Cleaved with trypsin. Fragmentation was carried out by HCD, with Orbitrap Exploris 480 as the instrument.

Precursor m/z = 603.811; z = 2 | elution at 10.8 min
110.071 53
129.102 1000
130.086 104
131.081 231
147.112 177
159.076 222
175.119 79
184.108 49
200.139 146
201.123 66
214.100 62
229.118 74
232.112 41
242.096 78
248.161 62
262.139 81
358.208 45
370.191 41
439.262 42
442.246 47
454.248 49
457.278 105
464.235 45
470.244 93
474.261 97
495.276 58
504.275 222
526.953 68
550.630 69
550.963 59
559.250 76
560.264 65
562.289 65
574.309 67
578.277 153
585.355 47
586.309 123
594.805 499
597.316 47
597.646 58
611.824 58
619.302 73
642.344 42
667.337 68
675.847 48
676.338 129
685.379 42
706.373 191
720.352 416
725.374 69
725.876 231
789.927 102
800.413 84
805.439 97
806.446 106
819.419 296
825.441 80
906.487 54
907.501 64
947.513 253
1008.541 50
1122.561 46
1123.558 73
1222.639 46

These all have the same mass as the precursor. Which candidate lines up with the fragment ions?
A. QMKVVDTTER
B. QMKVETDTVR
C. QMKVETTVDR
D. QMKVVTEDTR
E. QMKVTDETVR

Choose E, QMKVTDETVR. Matching b and y ions: 5 for A, 5 for B, 5 for C, 5 for D and 7 for E.

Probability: 99%
Assigned peaks:
- y1 +R, 175.119
- y4 +ETV, 504.275
- y5 +D, 619.302
- y6 +T, 720.352
- y7 +V, 819.419
- y8 +K, 947.513
- y8++, 474.261
- y3-NH3, 358.208
- b2-H2O, 242.096
- b3-H2O, 370.191
- b4-NH3, 470.244
- a2, 232.112
- precursor-H2O++, 594.805
Likely interfering peptide: SAAKVEVDTTVKNTTDK (3+), giving y1 147.112, b2 159.076, y2 262.139, b5 457.278, y4 464.235, y5 578.277, y6 706.373, b8 800.413, y7 805.439, y8 906.487, y10 1122.561